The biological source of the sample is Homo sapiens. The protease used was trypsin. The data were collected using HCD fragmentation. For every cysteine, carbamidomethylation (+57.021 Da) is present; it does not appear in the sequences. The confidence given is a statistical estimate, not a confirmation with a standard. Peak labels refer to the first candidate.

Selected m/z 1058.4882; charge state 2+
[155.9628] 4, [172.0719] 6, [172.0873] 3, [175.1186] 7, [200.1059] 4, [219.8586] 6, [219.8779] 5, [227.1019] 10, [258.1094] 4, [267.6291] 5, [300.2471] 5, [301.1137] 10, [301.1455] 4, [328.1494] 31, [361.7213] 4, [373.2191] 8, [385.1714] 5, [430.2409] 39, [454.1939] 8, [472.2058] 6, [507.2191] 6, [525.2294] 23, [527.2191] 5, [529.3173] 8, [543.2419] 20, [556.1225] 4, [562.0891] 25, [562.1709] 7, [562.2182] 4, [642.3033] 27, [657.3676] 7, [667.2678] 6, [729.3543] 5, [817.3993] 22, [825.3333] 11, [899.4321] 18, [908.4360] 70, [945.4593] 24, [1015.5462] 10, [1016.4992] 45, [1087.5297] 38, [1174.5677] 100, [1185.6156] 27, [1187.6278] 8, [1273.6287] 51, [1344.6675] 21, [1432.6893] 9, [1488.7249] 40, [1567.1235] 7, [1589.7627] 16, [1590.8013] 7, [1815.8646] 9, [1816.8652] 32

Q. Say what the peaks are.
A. [(175.1186, "y1"), (373.2191, "y3"), (430.2409, "y4"), (657.3676, "y6"), (817.3993, "y7"), (945.4593, "y8"), (1016.4992, "y9"), (1087.5297, "y10"), (1174.5677, "y11"), (1273.6287, "y12"), (1344.6675, "y13"), (1488.7249, "y15"), (1589.7627, "y16"), (1815.8646, "y18"), (908.4360, "y18 2+"), (172.0719, "b2"), (301.1137, "b3"), (899.4321, "y18-H2O 2+"), (667.2678, "b7-H2O"), (825.3333, "b9-H2O"), (227.1019, "int EP"), (328.1494, "int PET"), (385.1714, "int PETG"), (472.2058, "int PETGS"), (543.2419, "int PETGSA")]

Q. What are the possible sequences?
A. (+43.01)-GAEPETGSAVSAAQCQVGPTR (very strong)